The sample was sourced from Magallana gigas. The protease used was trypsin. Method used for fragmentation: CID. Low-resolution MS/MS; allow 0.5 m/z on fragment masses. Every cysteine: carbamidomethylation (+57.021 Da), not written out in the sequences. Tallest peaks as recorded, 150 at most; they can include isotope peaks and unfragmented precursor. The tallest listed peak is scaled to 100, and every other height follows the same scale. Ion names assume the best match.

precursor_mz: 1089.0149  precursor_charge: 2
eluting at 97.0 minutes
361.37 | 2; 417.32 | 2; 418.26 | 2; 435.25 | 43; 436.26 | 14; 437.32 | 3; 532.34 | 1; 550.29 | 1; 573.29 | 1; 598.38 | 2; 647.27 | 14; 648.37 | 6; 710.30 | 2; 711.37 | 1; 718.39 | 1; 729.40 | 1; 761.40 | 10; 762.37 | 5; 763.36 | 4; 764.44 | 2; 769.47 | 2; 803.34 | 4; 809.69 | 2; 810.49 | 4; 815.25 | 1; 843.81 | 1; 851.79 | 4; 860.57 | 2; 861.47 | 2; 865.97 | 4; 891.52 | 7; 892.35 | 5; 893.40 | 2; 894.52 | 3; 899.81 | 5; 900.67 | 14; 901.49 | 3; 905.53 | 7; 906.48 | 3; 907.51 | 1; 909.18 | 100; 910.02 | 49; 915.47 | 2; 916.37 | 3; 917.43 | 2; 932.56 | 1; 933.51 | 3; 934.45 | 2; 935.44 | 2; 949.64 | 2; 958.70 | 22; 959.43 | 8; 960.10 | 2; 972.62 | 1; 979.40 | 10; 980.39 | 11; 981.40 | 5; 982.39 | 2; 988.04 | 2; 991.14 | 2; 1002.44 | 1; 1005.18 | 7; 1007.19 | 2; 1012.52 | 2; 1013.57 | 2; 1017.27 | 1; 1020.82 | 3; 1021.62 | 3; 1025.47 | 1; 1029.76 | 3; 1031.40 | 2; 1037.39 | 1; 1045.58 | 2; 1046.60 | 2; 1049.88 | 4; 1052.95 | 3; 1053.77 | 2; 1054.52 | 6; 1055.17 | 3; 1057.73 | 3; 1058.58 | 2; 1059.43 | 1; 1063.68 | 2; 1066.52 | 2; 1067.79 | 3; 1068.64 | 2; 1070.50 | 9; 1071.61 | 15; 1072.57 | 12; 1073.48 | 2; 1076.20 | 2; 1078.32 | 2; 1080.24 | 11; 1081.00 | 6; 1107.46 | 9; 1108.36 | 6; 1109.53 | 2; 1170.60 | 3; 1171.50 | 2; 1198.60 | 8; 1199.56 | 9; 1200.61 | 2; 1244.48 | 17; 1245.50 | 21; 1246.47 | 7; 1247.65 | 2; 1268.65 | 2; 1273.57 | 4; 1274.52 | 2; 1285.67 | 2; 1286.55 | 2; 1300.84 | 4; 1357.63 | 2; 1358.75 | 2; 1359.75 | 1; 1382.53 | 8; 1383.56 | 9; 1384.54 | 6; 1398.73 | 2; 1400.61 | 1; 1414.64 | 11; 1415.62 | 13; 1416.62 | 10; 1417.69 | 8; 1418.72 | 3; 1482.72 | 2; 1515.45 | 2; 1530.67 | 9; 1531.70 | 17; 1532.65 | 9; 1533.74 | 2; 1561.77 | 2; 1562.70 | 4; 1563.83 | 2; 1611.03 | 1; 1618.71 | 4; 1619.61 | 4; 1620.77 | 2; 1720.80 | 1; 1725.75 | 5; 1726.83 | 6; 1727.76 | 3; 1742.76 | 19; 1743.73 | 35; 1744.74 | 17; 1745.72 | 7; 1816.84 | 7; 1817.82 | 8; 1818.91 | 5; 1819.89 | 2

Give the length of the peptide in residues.
It contains 19 residues.

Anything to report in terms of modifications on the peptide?
Modifications to report: none.

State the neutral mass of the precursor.
Result 2176.015 Da; calc: (m/z − 1.00728) × 2.

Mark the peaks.
435.25 y3, 647.27 y5, 761.40 y6, 892.35 y7, 979.40 y8, 1107.46 y9, 1244.48 y10, 1414.64 y12, 1618.71 y14, 1816.84 y16, 909.18 y16(2+), 958.70 y17(2+), 763.36 b7, 933.51 b9, 1070.50 b10, 1198.60 b11, 1530.67 b14, 1742.76 b16, 598.38 b6-H2O, 803.34 b8-NH3, 915.47 b9-H2O, 916.37 b9-NH3, 1725.75 b16-NH3, 1170.60 a11, 1080.24 prec-H2O(2+), 436.26 y3 iso1, 648.37 y5 iso1, 762.37 y6 iso1, 764.44 b7 iso1, 893.40 y7 iso1, 934.45 b9 iso1, 1108.36 y9 iso1, 1619.61 y14 iso1, 1726.83 b16-NH3 iso1, 1817.82 y16 iso1

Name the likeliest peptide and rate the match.
FNVPTGFGIHQSMNPDPYR
ID confidence: secure

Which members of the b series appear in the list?
b7, b9, b10, b11, b14 and b16.

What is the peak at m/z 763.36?
The ion observed at m/z 763.36 is b7. It represents the first 7 residues (FNVPTGF), charge 1+.

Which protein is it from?
Alanine--glyoxylate aminotransferase 2, mitochondrial (A0A8W8K423), residues 192 to 210 (other genes whose proteins hold it: 2).